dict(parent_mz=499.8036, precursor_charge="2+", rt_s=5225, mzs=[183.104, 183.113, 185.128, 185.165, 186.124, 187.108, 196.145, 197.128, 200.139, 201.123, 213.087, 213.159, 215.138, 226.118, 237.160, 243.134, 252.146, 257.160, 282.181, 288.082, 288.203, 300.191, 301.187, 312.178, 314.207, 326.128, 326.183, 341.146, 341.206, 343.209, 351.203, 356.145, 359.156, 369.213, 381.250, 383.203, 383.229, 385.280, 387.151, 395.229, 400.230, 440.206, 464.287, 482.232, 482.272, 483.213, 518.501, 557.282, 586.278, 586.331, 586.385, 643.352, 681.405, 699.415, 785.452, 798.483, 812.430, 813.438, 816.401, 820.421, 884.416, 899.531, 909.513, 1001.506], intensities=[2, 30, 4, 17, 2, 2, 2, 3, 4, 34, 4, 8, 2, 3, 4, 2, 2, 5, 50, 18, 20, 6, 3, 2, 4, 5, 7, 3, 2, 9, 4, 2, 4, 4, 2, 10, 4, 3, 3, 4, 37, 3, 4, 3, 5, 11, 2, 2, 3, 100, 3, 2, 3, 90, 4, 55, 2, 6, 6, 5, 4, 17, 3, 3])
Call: VTVLSVGPAR
Assignment confidence: 99%
Modified residues: none; Precursor error: +0.6 ppm; Cleavages seen: 6 of 9; Source protein: Electron transfer flavoprotein subunit beta (etfB, Q8KAL4); Protein positions: 59-68
Fragment ions: 183.113 is b2-H2O, 185.165 is internal-VL-CO, 187.108 is internal-SV, 201.123 is b2, 213.159 is internal-VL, 226.118 is internal-GPA, 282.181 is b3-H2O, 300.191 is b3, 314.207 is internal-TVL, 326.183 is y3-NH3, 341.206 is y7-H2O^2, 343.209 is y3, 383.203 is y4-NH3, 400.230 is y4, 482.272 is y5-NH3, 586.331 is y6, 681.405 is y7-H2O, 699.415 is y7, 798.483 is y8, 899.531 is y9

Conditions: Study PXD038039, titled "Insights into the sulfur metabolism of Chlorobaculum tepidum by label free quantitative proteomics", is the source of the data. The sample was prepared from Chlorobaculum tepidum TLS. Lysis in S-TRAP buffer, TCEP/IAA, S-TRAP digestion, C18 desalting; nanoLC (C18, 45 min gradient for globules, 180 min for cells) on Orbitrap Fusion Lumos, DDA, HCD. Sample details: material: whole cell lysate; time: 20 hours post incubation. Proteins were cut into peptides with trypsin. Peptides were fragmented with HCD.